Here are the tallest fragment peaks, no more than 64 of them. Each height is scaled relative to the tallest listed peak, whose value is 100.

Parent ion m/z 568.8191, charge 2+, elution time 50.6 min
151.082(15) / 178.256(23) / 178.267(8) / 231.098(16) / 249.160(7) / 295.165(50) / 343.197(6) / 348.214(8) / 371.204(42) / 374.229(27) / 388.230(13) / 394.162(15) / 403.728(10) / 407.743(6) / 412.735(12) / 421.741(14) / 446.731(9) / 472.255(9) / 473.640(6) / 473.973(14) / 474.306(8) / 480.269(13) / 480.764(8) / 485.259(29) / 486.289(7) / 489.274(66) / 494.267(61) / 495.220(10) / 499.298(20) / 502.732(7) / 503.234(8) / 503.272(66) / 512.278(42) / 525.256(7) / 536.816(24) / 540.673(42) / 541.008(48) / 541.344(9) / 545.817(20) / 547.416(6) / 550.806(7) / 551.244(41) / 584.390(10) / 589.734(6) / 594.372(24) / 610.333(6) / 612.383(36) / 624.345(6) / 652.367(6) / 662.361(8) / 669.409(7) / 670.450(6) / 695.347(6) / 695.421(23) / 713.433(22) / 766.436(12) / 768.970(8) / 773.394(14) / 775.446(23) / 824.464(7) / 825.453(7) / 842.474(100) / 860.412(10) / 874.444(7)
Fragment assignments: [(231.098, "internal-TE"), (295.165, "y2"), (343.197, "internal-VDK"), (348.214, "b6-H2O++"), (371.204, "b3"), (394.162, "internal-TEY"), (412.735, "b7-H2O++"), (421.741, "b7++"), (494.267, "b8-H2O++"), (499.298, "b4"), (503.272, "b8++"), (525.256, "y4"), (584.390, "a5"), (594.372, "b5-H2O"), (612.383, "b5"), (695.421, "b6-H2O"), (713.433, "b6"), (766.436, "y6"), (824.464, "b7-H2O"), (825.453, "b7-NH3"), (842.474, "b7")]
ID: RVDKITEYL (confidence 99%)
Calculated mass: 1135.6237 Da | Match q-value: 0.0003 | Residues the ladder does not order: R1-D3

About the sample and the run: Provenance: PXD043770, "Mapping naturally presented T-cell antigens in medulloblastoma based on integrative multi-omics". Organism(s): Homo sapiens. The sample: material: brain tumor tissue; clinical group: medulloblastoma; extract: HLA class I immunoprecipitation (W6/32). No protease digestion was performed before the peptides were measured. Instrument: Orbitrap Fusion Lumos (fragmentation by CID).